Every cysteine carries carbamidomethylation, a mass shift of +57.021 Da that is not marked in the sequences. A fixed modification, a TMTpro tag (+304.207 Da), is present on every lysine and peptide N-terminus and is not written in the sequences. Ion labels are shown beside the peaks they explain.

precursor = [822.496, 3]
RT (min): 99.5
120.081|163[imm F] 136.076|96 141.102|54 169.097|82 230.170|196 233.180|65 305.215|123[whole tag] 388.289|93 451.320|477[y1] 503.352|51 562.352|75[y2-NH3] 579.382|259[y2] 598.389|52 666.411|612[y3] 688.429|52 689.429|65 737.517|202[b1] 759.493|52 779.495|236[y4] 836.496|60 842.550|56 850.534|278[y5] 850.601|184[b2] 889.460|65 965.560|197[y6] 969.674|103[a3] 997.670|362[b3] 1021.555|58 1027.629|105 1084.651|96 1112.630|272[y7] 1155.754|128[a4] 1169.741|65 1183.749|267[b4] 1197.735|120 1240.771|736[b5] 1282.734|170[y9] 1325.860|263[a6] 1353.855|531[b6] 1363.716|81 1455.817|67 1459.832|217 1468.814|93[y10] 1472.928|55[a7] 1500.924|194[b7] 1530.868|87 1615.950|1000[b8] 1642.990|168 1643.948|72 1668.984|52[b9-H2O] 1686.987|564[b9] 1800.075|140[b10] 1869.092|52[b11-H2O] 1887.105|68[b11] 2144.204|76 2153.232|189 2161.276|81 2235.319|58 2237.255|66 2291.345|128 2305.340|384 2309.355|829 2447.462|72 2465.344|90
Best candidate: KLFWGIFDALSQK
Confidence: confident, 99%
Mods: only the fixed ones
Share of listed intensity explained: 65%
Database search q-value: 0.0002
Protein: Ryanodine receptor 2 (Ryr2, B0LPN4)
Location: 2635-2647

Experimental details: Species sampled: Rattus norvegicus. The sample: material: hippocampus; time: young adult (8 weeks old at start); tmt mix: ethanol gavage and water gavage rats; fraction: 13. Digest: trypsin. MS used: Q Exactive HF.